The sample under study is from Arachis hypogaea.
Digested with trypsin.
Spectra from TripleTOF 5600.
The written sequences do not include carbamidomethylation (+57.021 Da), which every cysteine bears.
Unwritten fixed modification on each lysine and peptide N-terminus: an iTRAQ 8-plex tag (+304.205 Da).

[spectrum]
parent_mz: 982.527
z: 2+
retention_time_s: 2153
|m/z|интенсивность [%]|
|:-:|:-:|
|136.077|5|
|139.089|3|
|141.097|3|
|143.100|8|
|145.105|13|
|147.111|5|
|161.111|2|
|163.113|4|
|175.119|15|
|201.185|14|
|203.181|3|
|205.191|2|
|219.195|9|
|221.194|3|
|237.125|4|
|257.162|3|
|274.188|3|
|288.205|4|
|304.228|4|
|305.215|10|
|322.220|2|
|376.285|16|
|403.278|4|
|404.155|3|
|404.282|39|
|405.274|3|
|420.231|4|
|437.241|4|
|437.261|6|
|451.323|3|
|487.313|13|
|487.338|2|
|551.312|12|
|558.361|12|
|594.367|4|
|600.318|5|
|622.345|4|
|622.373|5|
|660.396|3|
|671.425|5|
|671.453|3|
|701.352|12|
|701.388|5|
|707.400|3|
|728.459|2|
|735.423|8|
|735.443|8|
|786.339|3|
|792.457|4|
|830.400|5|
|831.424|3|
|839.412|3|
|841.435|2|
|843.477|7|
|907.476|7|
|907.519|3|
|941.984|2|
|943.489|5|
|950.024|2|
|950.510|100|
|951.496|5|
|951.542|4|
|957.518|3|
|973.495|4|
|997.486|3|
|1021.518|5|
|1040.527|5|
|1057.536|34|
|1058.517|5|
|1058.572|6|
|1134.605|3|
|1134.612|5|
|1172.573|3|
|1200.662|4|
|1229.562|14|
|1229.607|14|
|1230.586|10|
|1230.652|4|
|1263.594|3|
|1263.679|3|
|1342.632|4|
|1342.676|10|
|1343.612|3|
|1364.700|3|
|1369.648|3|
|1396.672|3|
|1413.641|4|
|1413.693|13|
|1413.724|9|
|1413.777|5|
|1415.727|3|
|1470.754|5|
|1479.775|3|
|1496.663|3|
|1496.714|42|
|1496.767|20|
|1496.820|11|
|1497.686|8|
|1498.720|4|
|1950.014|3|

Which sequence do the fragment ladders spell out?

The precursor at m/z 982.527 with charge 2+ has a neutral mass of 1963.039 Da.

y ladder (C-terminus first), start = water + proton (19.018):
y1 175.119: +156.101 = R
y2 274.188: +99.069 = V
y4 600.318: +326.130 = perhaps Y + Y
y5 701.352: +101.034 = T
y6 830.400: +129.048 = E
y7 943.489: +113.089 = L/I
y8 1057.536: +114.047 = N
y9 1172.573: +115.037 = D
y11 1342.676: +170.103 = maybe A + V, or G + L/I; order not shown
y12 1413.693: +71.017 = A
MH+ exceeds the last y ion by 550.35, corresponding to maybe F + V, after taking off the terminal +304.21; order not shown

b series, N-terminal end first, starting from the mass of a proton (1.007):
b1 404.282: +403.275 = V with the terminal +304.21
b2 551.312: +147.030 = M(+15.99)
b3 622.345: +71.033 = A
b4 735.443: +113.098 = L/I
b5 792.457: +57.014 = G
b6 907.476: +115.019 = D
b7 1021.518: +114.042 = N
b8 1134.612: +113.094 = L/I
b10 1364.700: +230.088 = maybe E + T; order not shown

The steps fix VM(ox)ALGDNLET[gap 326.130]VR, where a mass stands for residues that they leave open. Leu and Ile weigh the same, so both are written L.

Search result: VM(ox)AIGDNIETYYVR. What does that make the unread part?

326.130 Da is YY, whose residues add up to 326.127.
Peptide mass: 1963.003 Da (calculated).

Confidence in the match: 99%
Peaks accounted for: 175.119: y1, 274.188: y2, 600.318: y4, 701.352: y5, 830.400: y6, 943.489: y7, 1057.536: y8, 1172.573: y9, 1229.562: y10, 1342.676: y11, 1413.693: y12, 404.282: b1, 551.312: b2, 622.345: b3, 735.443: b4, 792.457: b5, 907.476: b6, 1021.518: b7, 1134.612: b8, 1263.679: b9, 1364.700: b10, 257.162: y2-NH3, 420.231: y3-NH3, 1396.672: y12-NH3, 487.313: b2-CH4SO, 728.459: b5-CH4SO, 376.285: a1, 594.367: a3, 950.510: precursor-CH4SO++, 973.495: precursor-H2O++, 136.077: imm. Y